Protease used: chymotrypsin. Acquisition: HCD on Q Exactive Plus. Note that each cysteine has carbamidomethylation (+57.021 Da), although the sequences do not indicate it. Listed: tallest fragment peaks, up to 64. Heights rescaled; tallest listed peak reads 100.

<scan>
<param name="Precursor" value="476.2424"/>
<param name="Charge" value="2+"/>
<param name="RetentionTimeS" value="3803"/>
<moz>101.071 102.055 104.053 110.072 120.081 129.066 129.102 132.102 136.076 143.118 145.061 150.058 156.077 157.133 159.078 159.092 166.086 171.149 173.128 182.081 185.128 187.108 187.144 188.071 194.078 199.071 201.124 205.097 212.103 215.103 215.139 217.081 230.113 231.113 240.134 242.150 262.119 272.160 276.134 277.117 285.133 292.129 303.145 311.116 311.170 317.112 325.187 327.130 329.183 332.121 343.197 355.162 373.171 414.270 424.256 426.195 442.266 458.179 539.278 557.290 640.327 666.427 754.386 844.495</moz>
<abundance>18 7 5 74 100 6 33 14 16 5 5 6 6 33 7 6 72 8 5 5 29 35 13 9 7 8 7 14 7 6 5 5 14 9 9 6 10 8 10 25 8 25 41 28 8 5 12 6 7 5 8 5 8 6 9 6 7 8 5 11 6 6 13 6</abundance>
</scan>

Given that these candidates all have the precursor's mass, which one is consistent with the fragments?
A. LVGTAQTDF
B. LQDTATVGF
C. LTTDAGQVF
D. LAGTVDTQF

The answer is D, LAGTVDTQF. Matched b and y ions stand at 2 for A, 2 for B, 2 for C and 6 for D.

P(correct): 99%
Fragment matches:
101.07  imm Q
120.08  imm F
157.13  a2
166.09  y1
185.13  b2
212.10  int(AGT-H2O)
230.11  int(AGT)
242.15  b3
276.13  y2-H2O
277.12  y2-NH3
325.19  b4-H2O
329.18  int(AGTV)
343.20  b4
373.17  int(GTVD)
414.27  a5
424.26  b5-H2O
442.27  b5
539.28  b6-H2O
557.29  b6
640.33  b7-H2O